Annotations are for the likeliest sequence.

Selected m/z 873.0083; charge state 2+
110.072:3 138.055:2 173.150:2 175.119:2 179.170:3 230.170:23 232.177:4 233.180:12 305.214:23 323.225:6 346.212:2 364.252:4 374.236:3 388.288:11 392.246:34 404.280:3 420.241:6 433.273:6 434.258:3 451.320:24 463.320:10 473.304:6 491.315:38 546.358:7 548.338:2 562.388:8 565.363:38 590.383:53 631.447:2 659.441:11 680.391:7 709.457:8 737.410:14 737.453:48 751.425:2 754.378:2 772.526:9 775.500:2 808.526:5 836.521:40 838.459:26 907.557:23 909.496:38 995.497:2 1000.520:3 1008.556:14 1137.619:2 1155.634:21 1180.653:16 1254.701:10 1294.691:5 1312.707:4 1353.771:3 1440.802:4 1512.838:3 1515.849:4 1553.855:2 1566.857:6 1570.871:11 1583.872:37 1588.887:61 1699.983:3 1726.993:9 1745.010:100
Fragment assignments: 451.320 [y1], 565.363 [y2], 680.391 [y3], 737.410 [y4], 838.459 [y5], 909.496 [y6], 1008.556 [y7], 1155.634 [y8], 1254.701 [y9], 1353.771 [y10], 392.246 [b1], 491.315 [b2], 590.383 [b3], 737.453 [b4], 836.521 [b5], 907.557 [b6], 1180.653 [b9], 1294.691 [b10], 548.338 [y2-NH3], 1137.619 [y8-H2O], 473.304 [b2-H2O], 364.252 [a1], 463.320 [a2], 562.388 [a3], 709.457 [a4], 808.526 [a5], 1745.010 [prec], 346.212 [VVF internal], 305.214 [whole tag]
Assignment: [TMTpro]-SVVFVATGDNK[TMTpro] - 99%
Modified residues: a TMTpro tag on the N-terminus and a TMTpro tag on K11
Molecular formula: C66[13C]14H131N15[15N]4O23
Calculated mass: 1744.0016 Da
Matched intensity: 69%
Bond coverage: 10 of 10
Protein match: 6-phosphogluconolactonase (PGLS, A0A9F2R9J6)
Position in protein: 203-213
Organism: Python bivittatus
Measured neutral mass: 1744.002 Da

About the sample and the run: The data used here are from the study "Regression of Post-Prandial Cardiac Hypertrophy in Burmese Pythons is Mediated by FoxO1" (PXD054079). The sample was prepared from Python bivittatus. Recorded for this sample: material: heart ventricle tissue; mixed: pooled feeding timepoints (TMT multiplex). The proteins were cleaved with trypsin. Source instrument: Q Exactive HF-X. Peaks come from MaxQuant's processed lists, in which most multiply charged fragments are given as 1+.